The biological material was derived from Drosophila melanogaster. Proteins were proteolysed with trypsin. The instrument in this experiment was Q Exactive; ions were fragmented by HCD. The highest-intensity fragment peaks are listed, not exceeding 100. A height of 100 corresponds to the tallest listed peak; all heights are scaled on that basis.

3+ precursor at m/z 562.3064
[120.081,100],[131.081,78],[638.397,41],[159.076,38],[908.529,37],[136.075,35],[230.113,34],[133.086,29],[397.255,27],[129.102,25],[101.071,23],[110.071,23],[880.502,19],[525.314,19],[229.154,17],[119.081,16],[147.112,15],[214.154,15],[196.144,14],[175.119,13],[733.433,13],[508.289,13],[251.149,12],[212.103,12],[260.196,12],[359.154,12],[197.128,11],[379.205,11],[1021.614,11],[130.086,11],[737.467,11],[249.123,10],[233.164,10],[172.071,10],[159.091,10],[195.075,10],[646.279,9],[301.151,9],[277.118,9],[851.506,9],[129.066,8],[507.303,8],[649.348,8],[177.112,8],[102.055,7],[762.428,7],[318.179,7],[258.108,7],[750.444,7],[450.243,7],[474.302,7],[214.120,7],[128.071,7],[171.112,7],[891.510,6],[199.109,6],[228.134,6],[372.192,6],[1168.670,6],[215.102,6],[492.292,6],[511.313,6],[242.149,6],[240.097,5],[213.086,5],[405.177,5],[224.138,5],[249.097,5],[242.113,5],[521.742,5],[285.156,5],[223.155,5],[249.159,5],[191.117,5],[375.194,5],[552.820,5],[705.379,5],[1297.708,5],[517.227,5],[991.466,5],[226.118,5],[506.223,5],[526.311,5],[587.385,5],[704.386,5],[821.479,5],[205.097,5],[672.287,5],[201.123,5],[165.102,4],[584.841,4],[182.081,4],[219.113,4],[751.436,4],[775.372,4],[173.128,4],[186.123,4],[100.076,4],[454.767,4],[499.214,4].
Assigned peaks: 147.112 (y1+), 260.196 (y2+), 397.255 (y3+), 525.314 (y4+), 638.397 (y5+), 737.467 (y6+), 851.506 (y7+), 908.529 (y8+), 454.767 (y8++), 1021.614 (y9+), 511.313 (y9++), 1168.670 (y10+), 584.841 (y10++), 159.076 (b2+), 517.227 (b5+), 129.102 (y1-H2O+), 130.086 (y1-NH3+), 507.303 (y4-H2O+), 508.289 (y4-NH3+), 891.510 (y8-NH3+), 704.386 (y12-H2O++), 242.113 (b3-H2O+), 499.214 (b5-H2O+), 646.279 (b6-H2O+), 131.081 (a2+), 171.112 (int(LG)), 172.071 (int(GN)), 186.123 (int(NV-CO)), 212.103 (int(TQ-H2O)), 214.120 (int(NV)), 214.154 (int(LQ-CO)), 223.155 (int(HL-CO)), 230.113 (int(TQ)), 240.097 (int(QE-H2O)), 242.149 (int(LQ)), 249.123 (int(EF-CO)), 251.149 (int(HL)), 258.108 (int(QE)), 277.118 (int(EF)), 285.156 (int(LGN)), 301.151 (int(ATQ)), 318.179 (int(FLG)), 359.154 (int(TQE)), 379.205 (int(LQH)), 405.177 (int(QEF)), 492.292 (int(LQHL)), 506.223 (int(TQEF)), 101.071 (imm Q), 102.055 (imm E), 110.071 (imm H), 120.081 (imm F)
Call: SATQEFLGNVLQHLK - secure, 99%
Molecular formula: C75H121N21O23 | Calculated monoisotopic mass: 1683.8944 Da | Matched intensity: 66% | Bond coverage: 11 of 14 | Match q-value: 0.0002 | Protein: 26S proteasome non-ATPase regulatory subunit 1 (Rpn2, Q9V3P6) | Protein positions: 258-272 | Organism: Drosophila melanogaster | Neutral mass: 1683.897 Da | Order not shown by the fragments: S1-A2, T3-E5